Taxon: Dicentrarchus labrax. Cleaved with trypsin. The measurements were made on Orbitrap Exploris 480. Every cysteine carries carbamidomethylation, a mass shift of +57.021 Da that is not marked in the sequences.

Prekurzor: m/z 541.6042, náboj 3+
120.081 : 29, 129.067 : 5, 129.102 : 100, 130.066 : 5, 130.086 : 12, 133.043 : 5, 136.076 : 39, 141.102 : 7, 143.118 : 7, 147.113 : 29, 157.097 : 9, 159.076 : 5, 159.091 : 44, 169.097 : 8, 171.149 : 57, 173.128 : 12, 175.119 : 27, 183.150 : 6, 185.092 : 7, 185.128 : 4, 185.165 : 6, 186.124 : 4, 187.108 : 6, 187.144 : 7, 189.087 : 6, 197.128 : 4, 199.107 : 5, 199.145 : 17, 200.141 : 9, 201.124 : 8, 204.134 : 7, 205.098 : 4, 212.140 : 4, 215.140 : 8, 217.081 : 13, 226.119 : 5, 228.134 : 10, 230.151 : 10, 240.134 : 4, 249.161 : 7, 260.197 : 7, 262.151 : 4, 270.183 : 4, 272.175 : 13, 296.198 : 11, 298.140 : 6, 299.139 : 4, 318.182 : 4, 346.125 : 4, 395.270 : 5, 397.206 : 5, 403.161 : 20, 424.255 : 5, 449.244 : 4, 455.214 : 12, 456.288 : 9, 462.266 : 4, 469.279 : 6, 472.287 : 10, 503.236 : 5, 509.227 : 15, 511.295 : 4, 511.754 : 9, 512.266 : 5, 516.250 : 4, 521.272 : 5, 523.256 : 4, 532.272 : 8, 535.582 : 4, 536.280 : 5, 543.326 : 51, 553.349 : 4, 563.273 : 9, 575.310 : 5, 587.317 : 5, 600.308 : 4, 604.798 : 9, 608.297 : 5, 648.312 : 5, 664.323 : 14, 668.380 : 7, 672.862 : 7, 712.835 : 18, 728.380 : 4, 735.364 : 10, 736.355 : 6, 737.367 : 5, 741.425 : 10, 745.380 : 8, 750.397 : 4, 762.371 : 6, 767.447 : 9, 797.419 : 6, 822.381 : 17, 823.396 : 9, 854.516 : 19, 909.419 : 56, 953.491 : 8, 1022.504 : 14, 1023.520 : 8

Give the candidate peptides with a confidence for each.
VVSEWISSAGSCKGR, probability 0.99

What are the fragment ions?
- imm. C(cam), 133.04
- imm. W, 159.09
- a2, 171.15
- y1, 175.12
- b2, 199.15
- b4-H2O, 397.21
- int. SEW, 403.16
- y9^2, 455.21
- y4-NH3, 503.24
- y10^2, 511.75
- int. SEWI, 516.25
- y11^2, 604.80
- y6, 664.32
- y13^2, 712.84
- y7, 735.36
- y14^2, 762.37
- y8, 822.38
- y9, 909.42
- y10, 1022.50

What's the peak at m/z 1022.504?
The annotation at m/z 1022.504 is y10, which stands for the last 10 residues (ISSAGSCKGR), charge 1+.

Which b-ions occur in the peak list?
b2.